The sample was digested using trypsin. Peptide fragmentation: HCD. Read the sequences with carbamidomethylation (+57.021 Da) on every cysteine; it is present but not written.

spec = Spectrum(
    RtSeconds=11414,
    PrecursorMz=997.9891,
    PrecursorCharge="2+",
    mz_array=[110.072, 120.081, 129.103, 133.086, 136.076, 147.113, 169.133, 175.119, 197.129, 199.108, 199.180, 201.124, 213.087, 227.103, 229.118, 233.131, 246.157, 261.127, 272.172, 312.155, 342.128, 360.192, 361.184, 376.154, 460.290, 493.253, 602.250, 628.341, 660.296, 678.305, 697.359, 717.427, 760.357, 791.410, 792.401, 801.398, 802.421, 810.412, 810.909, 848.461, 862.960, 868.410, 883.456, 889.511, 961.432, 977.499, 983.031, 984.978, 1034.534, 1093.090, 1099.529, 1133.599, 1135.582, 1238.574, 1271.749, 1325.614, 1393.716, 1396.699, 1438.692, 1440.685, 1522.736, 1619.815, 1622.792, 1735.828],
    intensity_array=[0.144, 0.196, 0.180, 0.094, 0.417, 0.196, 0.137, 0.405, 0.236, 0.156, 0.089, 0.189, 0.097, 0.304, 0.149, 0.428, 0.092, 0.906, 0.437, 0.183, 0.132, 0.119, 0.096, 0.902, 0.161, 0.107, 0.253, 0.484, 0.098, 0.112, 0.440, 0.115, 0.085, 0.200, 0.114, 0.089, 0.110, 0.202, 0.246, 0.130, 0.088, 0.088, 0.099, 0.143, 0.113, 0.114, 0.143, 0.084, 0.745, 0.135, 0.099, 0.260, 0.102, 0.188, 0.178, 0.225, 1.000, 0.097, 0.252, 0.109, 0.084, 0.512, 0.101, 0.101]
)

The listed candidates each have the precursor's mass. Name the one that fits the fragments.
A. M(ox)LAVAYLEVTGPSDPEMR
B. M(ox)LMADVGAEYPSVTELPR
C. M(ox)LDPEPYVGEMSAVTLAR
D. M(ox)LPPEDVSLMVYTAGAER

C, sequence M(ox)LDPEPYVGEMSAVTLAR. Matched b and y ions stand at 2 for A, 3 for B, 17 for C and 2 for D.

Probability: 99%
Peak assignments:
Y immonium: 136.076
y1: 175.119
b2-CH4SO: 197.129
PE-CO internal: 199.108
VT internal: 201.124
DP internal: 213.087
PE internal: 227.103
LD internal: 229.118
a2: 233.131
y2: 246.157
b2: 261.127
b3-CH4SO: 312.155
DPE internal: 342.128
PYV internal: 360.192
b3: 376.154
y4: 460.290
b5: 602.250
y13^2: 697.359
y7: 717.427
y15-H2O^2: 801.398
y15^2: 810.412
y15^2 13C: 810.909
y8: 848.461
b8: 961.432
y9: 977.499
y10: 1034.534
y11: 1133.599
y13: 1393.716
y14: 1522.736
y15: 1619.815